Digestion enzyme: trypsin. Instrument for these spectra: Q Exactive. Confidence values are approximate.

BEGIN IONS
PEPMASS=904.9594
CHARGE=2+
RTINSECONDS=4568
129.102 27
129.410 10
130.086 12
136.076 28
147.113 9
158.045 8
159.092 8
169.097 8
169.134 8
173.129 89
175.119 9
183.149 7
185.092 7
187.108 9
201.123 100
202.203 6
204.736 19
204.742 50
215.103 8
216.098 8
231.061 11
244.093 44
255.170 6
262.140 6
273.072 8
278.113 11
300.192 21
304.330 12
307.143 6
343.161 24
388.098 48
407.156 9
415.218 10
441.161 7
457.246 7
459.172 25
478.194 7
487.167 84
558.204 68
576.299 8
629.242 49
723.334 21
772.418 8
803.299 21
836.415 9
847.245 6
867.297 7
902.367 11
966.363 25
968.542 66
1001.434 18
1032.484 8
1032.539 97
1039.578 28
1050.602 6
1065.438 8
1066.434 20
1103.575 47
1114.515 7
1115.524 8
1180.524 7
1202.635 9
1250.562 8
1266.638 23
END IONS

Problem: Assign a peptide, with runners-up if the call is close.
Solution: SLVDQYAPVIM(+15.99)SNIDK, 0.99

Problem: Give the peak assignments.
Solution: 147.113 -> y1, 262.140 -> y2, 576.299 -> y5, 723.334 -> y6, 836.415 -> y7, 1032.539 -> y9, 1103.575 -> y10, 1266.638 -> y11, 201.123 -> b2, 300.192 -> b3, 415.218 -> b4, 129.102 -> y1-18, 130.086 -> y1-17, 772.418 -> y7-64, 968.542 -> y9-64, 1039.578 -> y10-64, 1202.635 -> y11-64, 173.129 -> a2, 343.161 -> internal-VDQ, 407.156 -> internal-DQY, 457.246 -> internal-PVIM(+15.99), 478.194 -> internal-DQYA, 136.076 -> immonium Y

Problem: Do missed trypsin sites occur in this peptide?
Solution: None were missed.

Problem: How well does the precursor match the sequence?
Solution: Using the theoretical m/z of 904.9586, one obtains an error of +0.9 ppm.

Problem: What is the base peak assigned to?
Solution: Assignment for m/z 201.123: b2, i.e. the first 2 residues (SL), charge 1+.